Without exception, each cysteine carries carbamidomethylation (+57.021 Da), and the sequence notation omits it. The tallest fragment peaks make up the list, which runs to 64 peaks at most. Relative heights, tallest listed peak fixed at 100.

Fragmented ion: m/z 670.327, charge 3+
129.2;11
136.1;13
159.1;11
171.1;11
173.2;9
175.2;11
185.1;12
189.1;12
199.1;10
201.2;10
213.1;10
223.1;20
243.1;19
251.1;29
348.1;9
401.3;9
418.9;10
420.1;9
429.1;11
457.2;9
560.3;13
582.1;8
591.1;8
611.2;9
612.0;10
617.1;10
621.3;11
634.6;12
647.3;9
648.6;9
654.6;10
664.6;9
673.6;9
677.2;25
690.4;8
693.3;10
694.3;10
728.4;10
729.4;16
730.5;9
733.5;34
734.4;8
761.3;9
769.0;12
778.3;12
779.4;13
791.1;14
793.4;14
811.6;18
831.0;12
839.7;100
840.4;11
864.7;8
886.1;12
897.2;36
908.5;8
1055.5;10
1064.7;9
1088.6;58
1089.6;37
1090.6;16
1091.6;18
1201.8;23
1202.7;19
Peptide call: TDDPDIMIYGRDELLSR
Match confidence: 0.99
Modified residues: none; Chemical formula: C85H137N23O31S; Share of listed intensity explained: 30%; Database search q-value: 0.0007; Measured neutral mass: 2007.959 Da
Assignments:
129.2;11 <?>
136.1;13 <imm. Y>
159.1;11 <?>
171.1;11 <?>
173.2;9 <?>
175.2;11 <y1+>
185.1;12 <?>
189.1;12 <a2+>
199.1;10 <b2-H2O+>
201.2;10 <?>
213.1;10 <?>
223.1;20 <?>
243.1;19 <?>
251.1;29 <?>
348.1;9 <?>
401.3;9 <?>
418.9;10 <?>
420.1;9 <?>
429.1;11 <b4+>
457.2;9 <?>
560.3;13 <?>
582.1;8 <?>
591.1;8 <?>
611.2;9 <y10++>
612.0;10 <?>
617.1;10 <?>
621.3;11 <?>
634.6;12 <?>
647.3;9 <?>
648.6;9 <?>
654.6;10 <?>
664.6;9 <precursor-H2O+++>
673.6;9 <?>
677.2;25 <y11++>
690.4;8 <?>
693.3;10 <?>
694.3;10 <?>
728.4;10 <?>
729.4;16 <?>
730.5;9 <?>
733.5;34 <y12++>
734.4;8 <?>
761.3;9 <b13++>
769.0;12 <?>
778.3;12 <?>
779.4;13 <?>
791.1;14 <y13++>
793.4;14 <?>
811.6;18 <?>
831.0;12 <?>
839.7;100 <y14++>
840.4;11 <?>
864.7;8 <?>
886.1;12 <?>
897.2;36 <y15++>
908.5;8 <?>
1055.5;10 <?>
1064.7;9 <?>
1088.6;58 <?>
1089.6;37 <?>
1090.6;16 <?>
1091.6;18 <?>
1201.8;23 <?>
1202.7;19 <?>

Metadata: Species sampled: Arabidopsis thaliana. Sample conditions: treatment: CLE45 peptide; material: roots; dose: 20 nM; time: 3 h treatment; extract: anti-GFP immunoprecipitate, gel lane 15-250 kDa. Protease used: trypsin. Note that the instrument was Orbitrap Fusion. Fragment m/z values are accurate only to about 0.5.